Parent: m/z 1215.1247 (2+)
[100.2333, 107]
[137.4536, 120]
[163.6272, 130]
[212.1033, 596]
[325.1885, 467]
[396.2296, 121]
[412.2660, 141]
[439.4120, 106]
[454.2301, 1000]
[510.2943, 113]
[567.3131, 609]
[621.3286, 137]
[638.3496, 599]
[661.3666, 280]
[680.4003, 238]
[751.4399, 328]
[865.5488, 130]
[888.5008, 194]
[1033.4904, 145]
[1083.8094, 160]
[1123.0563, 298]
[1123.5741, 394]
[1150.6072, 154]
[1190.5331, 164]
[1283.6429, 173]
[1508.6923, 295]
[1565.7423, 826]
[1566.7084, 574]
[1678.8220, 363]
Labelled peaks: 212.1033 -> internal-PN; 325.1885 -> internal-LPN; 396.2296 -> b4; 454.2301 -> internal-PNLE; 567.3131 -> internal-PNLEI; 621.3286 -> b6-NH3; 638.3496 -> b6; 661.3666 -> y5; 680.4003 -> internal-PNLEII; 751.4399 -> b7; 888.5008 -> y7; 1123.0563 -> y20^2; 1150.6072 -> b12; 1508.6923 -> y13; 1565.7423 -> y14; 1678.8220 -> y15
Putative IDs:
* ALPNLEIIGGGDEFDNITNWIK | good
Elemental formula: C110H169N27O35; Calculated monoisotopic mass: 2428.2274 Da; Precursor mass error: +3.0 ppm; Matched intensity: 73%; Backbone bonds with an ion: 9 of 21; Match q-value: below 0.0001; Neutral mass: 2428.235 Da

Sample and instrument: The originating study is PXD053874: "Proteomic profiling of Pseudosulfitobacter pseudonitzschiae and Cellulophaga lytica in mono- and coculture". The study's record names Cellulophaga lytica and Pseudosulfitobacter pseudonitzschiae. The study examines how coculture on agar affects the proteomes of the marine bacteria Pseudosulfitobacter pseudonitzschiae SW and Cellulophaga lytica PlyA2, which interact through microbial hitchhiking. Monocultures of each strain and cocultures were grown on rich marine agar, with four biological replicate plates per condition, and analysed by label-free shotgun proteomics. Experimental condition: material: cells from agar colonies; medium: RMAR agar (1.2% agar). Protein digestion was performed with trypsin. The measurements used Orbitrap Exploris 480 as the mass spectrometer and HCD for fragmentation.